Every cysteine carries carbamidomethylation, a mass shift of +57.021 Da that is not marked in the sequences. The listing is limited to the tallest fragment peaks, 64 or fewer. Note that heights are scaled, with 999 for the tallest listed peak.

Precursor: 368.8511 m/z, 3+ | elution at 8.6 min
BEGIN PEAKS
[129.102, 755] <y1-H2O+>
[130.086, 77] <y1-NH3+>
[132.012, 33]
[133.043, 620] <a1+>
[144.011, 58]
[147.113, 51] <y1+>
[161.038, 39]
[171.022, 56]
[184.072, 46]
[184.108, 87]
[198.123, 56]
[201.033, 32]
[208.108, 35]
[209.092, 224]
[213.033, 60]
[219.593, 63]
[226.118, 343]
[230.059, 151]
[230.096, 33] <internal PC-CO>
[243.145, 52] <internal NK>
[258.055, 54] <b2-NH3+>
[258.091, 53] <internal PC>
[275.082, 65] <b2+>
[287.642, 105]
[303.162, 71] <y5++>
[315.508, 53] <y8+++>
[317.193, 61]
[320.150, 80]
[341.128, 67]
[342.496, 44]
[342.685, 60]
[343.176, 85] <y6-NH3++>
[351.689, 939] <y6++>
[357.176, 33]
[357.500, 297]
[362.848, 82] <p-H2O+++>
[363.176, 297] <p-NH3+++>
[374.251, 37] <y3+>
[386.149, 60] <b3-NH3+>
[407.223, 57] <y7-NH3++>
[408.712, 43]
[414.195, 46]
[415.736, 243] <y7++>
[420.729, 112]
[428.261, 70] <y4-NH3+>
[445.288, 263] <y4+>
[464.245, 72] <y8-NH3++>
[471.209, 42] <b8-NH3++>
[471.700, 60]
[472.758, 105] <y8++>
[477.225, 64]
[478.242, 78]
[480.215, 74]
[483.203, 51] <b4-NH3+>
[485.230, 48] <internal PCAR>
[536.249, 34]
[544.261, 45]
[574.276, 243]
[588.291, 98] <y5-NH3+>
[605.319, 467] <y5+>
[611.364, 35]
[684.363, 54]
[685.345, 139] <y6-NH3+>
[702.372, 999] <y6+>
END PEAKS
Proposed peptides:
  CNKPCARAK, 0.99
Mods: only the fixed ones
Monoisotopic mass: 1103.5328 Da
Share of listed intensity explained: 67%
Protein's organism: Trichoplusia ni
Observed mass: 1103.531 Da

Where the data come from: In terms of species, the sample is from Trichoplusia ni. Recorded for this sample: strain: High Five cells; material: purified recombinant human UBR4/KCMF1/CALM1 complex with copurified insect proteins; extract: HisTrap affinity and size-exclusion purification. Peptides were generated by digestion with trypsin. Fragment spectra were generated by HCD and measured on Orbitrap Exploris 480.